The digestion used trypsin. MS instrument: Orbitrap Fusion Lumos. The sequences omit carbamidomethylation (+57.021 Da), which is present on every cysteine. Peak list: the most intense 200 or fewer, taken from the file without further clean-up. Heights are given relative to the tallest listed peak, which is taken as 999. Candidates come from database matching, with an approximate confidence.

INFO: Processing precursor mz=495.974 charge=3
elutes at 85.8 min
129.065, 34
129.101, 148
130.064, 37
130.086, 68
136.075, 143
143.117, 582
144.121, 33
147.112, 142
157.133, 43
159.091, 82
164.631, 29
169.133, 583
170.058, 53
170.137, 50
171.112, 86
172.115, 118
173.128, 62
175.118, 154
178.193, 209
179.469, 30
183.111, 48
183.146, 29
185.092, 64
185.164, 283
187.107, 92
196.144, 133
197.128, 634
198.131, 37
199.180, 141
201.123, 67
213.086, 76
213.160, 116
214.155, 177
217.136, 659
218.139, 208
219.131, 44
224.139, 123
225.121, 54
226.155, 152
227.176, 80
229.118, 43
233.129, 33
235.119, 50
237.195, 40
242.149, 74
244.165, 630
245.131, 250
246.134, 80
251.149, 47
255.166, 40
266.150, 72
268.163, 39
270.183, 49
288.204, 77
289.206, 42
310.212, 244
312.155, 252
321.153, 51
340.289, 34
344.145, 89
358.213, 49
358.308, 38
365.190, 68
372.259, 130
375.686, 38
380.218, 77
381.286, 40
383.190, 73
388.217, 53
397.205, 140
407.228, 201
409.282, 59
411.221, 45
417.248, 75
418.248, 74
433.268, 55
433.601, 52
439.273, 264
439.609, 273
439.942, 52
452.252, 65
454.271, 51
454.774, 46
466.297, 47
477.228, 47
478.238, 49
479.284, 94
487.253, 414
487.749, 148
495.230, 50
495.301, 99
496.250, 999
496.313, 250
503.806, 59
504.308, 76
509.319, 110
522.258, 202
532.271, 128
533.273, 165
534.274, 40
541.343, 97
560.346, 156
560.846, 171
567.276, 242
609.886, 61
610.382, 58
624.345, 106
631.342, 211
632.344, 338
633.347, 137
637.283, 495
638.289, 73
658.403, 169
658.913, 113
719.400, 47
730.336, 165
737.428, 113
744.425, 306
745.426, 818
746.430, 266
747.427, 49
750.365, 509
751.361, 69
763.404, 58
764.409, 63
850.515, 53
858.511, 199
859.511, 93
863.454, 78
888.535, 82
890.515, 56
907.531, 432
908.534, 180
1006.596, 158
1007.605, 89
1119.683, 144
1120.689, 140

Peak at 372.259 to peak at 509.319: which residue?
Peak-to-peak difference 137.060; matches histidine (H), residue mass 137.059.

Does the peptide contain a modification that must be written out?
No.

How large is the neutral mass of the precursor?
First m/z − 1.00728, then × 3: 1484.900 Da.

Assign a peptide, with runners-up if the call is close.
GIPVLVGLLDHPKK
Confidence in the match: 95%
Next best: GIPVLVGLLDHKPK (5%)
The order of two neighbouring residues is in doubt.

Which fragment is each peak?
ion	m/z
y(1)-H2O	129.101
y(1)-NH3	130.086
a(2)	143.117
a(2) isotope	144.121
y(1)	147.112
b(2)	171.112
y(4)++	255.166
b(3)	268.163
y(3)	372.259
y(7)-NH3++	417.248
y(12)+++	439.273
y(12)+++ isotope	439.609
y(12)+++ 2nd isotope	439.942
y(8)++	454.271
y(8)++ isotope	454.774
y(9)++	503.806
y(4)	509.319
y(10)++	560.346
y(10)++ isotope	560.846
y(11)++	609.886
y(11)++ isotope	610.382
y(5)	624.345
y(12)++	658.403
y(6)	737.428
y(7)	850.515
y(8)-NH3	890.515
y(8)	907.531
y(8) isotope	908.534
y(9)	1006.596
y(9) isotope	1007.605
y(10)	1119.683
y(10) isotope	1120.689
Likely interfering peptide: MLLVDELR/2 at m/z 494.78, with y(1) 175.118, b(2) 245.131, y(2) 288.204, b(3) 358.213, y(4) 532.271, y(5) 631.342, y(6) 744.425